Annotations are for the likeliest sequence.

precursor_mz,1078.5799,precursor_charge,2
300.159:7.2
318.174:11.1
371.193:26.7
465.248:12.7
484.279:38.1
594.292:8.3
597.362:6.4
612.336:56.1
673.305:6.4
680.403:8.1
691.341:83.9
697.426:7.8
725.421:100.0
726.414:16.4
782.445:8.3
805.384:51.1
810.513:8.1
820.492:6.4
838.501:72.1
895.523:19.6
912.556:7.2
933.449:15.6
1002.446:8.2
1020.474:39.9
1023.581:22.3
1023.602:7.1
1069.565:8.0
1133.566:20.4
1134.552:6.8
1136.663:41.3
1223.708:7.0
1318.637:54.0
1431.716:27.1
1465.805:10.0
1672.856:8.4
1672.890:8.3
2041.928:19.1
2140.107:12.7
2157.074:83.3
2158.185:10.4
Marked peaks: y3 = 318.174, y4 = 465.248, y5 = 594.292, y6 = 691.341, y7 = 805.384, y8 = 933.449, y9 = 1020.474, y10 = 1133.566, y12 = 1318.637, y13 = 1431.716, y15 = 1672.856, b3 = 300.159, b4 = 371.193, b5 = 484.279, b6 = 612.336, b7 = 725.421, b8 = 838.501, b9 = 895.523, b10 = 1023.581, b11 = 1136.663, b12 = 1223.708, b14 = 1465.805, y9-H2O = 1002.446, b8-H2O = 820.492, a7 = 697.426, a8 = 810.513, prec-H2O^2+ = 1069.565
Potential peptides:
- DAIALQILGQISQNPEFNGK: very strong, 99%
Chemical formula: C95H154N26O31; Mass error: +8.3 ppm; Matched intensity: 79%; Measured neutral mass: 2155.145 Da; Order not shown by the fragments: D1-I3, N18-K20

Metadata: Species sampled: Chryseobacterium nematophagum. Sample details: material: culture supernatant (secreted proteins); time: overnight culture; extract: TCA precipitation. Digestion: trypsin. The data come from timsTOF HT.